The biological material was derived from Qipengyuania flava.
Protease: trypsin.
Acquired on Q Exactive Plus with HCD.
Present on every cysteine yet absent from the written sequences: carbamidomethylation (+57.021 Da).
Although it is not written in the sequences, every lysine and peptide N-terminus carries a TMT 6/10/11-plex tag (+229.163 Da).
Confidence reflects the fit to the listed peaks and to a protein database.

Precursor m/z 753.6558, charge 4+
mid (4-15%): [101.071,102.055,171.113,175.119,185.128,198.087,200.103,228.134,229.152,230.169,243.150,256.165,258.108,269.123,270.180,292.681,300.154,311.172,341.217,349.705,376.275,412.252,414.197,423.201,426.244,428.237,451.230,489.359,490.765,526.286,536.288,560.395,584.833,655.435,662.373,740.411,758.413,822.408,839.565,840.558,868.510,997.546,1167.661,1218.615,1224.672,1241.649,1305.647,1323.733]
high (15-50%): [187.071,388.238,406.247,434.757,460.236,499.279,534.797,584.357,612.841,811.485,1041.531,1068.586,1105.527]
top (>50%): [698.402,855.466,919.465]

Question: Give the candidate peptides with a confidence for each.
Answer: GTPVNIGEAVGVIAAQSIGEPGTQLTM[Oxidation]R
Confidence: 0.99

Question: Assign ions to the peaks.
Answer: immonium Q = 101.071, immonium E = 102.055, internal IG = 171.113, y1 = 175.119, internal IA = 185.128, internal GE = 187.071, internal AQ = 200.103, internal NI = 228.134, cleaved tag = 230.169, internal VGV = 256.165, internal GEA = 258.108, internal GVI = 270.180, internal IGE = 300.154, internal PVN = 311.172, internal GVIA = 341.217, b2 = 388.238, internal NIGE = 414.197, y3 = 423.201, y8-CH4SO++ = 428.237, y8-H2O++ = 451.230, y8++ = 460.236, y4 = 536.288, b4 = 584.357, b5 = 698.402, y7-CH4SO = 758.413, b6 = 811.485, y7 = 822.408, y8-CH4SO = 855.466, b7 = 868.510, y8 = 919.465, b8 = 997.546, y10-CH4SO = 1041.531, b9 = 1068.586, y10 = 1105.527, b10 = 1167.661, y11 = 1218.615, b11 = 1224.672, y12-CH4SO = 1241.649, y12 = 1305.647, b12 = 1323.733

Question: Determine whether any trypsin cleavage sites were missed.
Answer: None present.

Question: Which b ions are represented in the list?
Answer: b2, b4, b5, b6, b7, b8, b9, b10, b11 and b12.

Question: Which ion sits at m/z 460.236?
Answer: At m/z 460.236: y8++, corresponding to the last 8 residues (PGTQLTMR), charge 2+.